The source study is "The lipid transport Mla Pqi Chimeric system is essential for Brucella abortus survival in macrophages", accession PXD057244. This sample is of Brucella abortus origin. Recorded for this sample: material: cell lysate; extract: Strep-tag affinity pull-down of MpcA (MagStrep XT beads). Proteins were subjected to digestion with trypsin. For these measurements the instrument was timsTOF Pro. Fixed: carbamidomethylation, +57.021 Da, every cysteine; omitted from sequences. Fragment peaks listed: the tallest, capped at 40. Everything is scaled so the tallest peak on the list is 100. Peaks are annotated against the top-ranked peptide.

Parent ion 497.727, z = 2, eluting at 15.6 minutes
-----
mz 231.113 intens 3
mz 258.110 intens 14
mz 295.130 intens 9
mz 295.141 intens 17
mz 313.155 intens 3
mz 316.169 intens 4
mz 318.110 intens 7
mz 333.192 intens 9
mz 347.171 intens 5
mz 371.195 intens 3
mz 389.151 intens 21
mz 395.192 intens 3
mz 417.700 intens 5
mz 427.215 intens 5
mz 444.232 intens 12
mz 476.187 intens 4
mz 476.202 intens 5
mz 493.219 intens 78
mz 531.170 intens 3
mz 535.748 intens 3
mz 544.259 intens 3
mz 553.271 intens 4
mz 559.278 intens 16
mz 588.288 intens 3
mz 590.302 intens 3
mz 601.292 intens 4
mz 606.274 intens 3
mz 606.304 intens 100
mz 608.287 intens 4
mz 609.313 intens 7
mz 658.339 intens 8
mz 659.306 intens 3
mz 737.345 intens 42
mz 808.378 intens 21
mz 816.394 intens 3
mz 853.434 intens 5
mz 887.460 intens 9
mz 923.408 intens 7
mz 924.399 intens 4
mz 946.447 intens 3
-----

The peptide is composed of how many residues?
9 residues long.

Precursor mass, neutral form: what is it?
Subtract 1.00728 from the m/z and multiply the result by 2: 993.439 Da.

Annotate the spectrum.
y3 +TGR = 333.192 | y4 +C = 493.219 | y5 +I = 606.304 | y6 +M = 737.345 | y7 +A = 808.378 | y8 +D = 923.408 | b3 +ADA = 258.110 | b4 +M = 389.151 | y4-17 = 476.187 | y5-18 = 588.288 | y5-17(2+) = 295.141 | int(AMI) = 316.169 | int(DAM) = 318.110 | int(AMIC) = 476.202

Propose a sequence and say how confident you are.
ADAMICTGR 99%